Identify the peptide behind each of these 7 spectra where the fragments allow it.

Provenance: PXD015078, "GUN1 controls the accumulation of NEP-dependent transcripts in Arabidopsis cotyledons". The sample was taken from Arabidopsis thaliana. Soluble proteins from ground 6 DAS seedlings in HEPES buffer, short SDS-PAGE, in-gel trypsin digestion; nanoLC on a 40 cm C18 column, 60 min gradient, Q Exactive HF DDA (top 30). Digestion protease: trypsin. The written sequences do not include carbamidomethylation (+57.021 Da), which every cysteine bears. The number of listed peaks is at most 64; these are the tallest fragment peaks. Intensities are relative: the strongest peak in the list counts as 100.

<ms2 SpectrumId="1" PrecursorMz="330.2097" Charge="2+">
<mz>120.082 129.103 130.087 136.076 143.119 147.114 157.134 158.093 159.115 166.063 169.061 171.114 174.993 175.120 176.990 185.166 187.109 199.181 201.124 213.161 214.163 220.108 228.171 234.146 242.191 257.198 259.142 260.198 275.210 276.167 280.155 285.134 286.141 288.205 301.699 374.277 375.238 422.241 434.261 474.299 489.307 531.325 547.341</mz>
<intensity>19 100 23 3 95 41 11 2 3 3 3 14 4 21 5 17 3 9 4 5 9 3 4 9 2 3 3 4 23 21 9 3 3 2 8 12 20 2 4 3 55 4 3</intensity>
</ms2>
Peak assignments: nothing assigned
Best candidate: unknown
Observed mass: 658.405 Da

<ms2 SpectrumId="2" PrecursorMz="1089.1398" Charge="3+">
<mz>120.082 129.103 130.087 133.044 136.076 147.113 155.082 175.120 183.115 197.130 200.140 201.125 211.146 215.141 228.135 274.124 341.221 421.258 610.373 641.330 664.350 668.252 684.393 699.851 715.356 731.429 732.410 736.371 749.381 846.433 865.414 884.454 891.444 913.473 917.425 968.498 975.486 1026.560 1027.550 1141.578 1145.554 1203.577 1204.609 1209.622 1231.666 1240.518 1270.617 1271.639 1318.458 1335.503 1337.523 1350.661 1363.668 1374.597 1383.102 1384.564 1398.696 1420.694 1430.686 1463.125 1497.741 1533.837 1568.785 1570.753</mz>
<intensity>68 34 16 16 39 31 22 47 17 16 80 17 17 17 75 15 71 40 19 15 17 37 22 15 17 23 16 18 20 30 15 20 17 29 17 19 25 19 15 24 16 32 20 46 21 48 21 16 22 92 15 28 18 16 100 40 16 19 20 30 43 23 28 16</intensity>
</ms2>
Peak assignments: nothing assigned
Best candidate: unknown
Observed mass: 3264.398 Da

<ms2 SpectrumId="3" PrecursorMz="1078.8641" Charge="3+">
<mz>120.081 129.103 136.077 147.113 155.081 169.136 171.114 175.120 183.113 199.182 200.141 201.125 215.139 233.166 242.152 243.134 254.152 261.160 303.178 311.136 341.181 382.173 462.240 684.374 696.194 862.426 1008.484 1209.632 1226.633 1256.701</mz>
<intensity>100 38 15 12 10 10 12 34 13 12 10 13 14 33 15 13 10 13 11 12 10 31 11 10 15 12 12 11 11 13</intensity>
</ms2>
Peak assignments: nothing assigned
Best candidate: not identified
Observed mass: 3233.570 Da

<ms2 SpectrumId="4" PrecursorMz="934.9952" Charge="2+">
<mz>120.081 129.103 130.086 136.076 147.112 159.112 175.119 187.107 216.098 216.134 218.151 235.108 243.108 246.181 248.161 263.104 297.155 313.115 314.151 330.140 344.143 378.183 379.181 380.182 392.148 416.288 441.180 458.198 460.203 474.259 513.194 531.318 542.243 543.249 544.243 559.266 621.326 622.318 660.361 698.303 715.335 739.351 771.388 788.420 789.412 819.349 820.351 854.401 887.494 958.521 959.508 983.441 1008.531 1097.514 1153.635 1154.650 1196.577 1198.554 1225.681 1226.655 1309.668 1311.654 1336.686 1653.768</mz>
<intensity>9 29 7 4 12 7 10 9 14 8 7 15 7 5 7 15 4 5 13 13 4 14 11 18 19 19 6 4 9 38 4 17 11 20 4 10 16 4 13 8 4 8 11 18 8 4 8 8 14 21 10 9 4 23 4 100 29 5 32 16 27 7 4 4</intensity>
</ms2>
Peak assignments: nothing assigned
Best candidate: no peptide assigned
Observed mass: 1867.976 Da

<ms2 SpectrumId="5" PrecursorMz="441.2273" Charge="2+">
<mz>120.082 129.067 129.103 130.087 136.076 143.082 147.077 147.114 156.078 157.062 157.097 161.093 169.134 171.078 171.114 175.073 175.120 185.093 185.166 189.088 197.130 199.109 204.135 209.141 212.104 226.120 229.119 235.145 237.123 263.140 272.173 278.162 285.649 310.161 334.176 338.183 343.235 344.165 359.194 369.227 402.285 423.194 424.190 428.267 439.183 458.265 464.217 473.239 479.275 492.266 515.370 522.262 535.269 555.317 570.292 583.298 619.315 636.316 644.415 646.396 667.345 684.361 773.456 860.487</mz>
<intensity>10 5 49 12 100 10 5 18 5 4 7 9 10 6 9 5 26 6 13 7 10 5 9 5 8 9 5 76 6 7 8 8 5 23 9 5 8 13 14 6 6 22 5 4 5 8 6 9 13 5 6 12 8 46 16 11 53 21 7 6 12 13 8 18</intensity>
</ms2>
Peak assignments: y1-H2O 129.103, y1-NH3 130.087, imm(Y) 136.076, y1 147.114, a2 235.145, b2 263.140, y5-CH4SO++ 278.162, y5++ 310.161, int. PVM[Oxidation] 344.165, y3-CH4SO 359.194, y3 423.194, y4-CH4SO 458.265, y4 522.262, y5-CH4SO 555.317, y5 619.315
Best candidate: YVPVM[Oxidation]EK [toss-up]
Observed mass: 880.440 Da

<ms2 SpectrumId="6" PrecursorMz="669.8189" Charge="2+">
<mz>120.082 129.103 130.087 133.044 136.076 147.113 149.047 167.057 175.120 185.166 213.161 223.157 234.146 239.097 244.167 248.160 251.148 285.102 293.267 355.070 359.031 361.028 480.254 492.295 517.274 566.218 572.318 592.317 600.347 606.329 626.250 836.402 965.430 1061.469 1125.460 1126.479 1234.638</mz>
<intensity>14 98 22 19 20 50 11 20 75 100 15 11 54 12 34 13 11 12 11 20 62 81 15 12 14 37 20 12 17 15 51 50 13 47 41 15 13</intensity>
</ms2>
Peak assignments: nothing assigned
Best candidate: unassigned
Observed mass: 1337.623 Da

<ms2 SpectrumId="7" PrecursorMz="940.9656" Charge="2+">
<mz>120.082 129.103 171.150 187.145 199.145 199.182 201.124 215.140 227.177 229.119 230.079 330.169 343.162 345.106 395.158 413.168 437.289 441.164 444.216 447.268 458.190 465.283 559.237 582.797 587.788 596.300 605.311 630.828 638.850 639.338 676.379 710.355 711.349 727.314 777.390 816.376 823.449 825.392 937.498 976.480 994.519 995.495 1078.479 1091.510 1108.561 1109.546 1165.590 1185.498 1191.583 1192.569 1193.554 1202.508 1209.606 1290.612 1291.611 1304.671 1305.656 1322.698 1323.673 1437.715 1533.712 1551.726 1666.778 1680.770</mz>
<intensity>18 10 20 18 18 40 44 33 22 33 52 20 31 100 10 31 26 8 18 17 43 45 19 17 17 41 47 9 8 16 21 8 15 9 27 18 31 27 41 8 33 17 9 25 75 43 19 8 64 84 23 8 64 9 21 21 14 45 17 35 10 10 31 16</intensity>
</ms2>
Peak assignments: nothing assigned
Best candidate: no reliable match
Observed mass: 1879.917 Da